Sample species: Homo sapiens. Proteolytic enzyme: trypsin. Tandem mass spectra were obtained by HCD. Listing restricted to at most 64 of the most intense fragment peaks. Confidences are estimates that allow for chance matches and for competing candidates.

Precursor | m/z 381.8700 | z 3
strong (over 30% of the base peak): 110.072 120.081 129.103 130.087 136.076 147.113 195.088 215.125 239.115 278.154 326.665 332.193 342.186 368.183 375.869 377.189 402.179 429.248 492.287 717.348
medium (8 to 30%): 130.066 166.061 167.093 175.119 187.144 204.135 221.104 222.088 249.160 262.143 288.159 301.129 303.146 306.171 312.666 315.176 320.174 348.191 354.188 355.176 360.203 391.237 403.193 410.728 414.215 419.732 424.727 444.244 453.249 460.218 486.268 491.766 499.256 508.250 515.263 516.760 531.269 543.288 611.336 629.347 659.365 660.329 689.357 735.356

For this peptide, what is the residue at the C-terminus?
Lysine, written K.

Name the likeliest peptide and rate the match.
THYLHTIMK, 99%

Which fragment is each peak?
imm. H = 110.07, y1-H2O+ = 129.10, y1-NH3+ = 130.09, imm. Y = 136.08, y1+ = 147.11, b2-H2O+ = 221.10, b2+ = 239.12, y2+ = 278.15, internal HY = 301.13, y5-H2O++ = 306.17, y5++ = 315.18, b5++ = 326.67, y8+++ = 348.19, b6-H2O++ = 368.18, p-H2O+++ = 375.87, b6++ = 377.19, y3+ = 391.24, b3+ = 402.18, internal HYL = 414.22, b7-H2O++ = 424.73, y7-H2O++ = 444.24, y7++ = 453.25, y4+ = 492.29, b8++ = 499.26, b4+ = 515.26, y5-H2O+ = 611.34, y5+ = 629.35, b6-H2O+ = 735.36
Likely interfering peptide: YRPWGGPGAGK [z=3] - y2+ = 204.14, b2+ = 320.17, y4+ = 332.19, y5+ = 429.25, y6+ = 486.27, y7+ = 543.29, b5+ = 660.33, b6+ = 717.35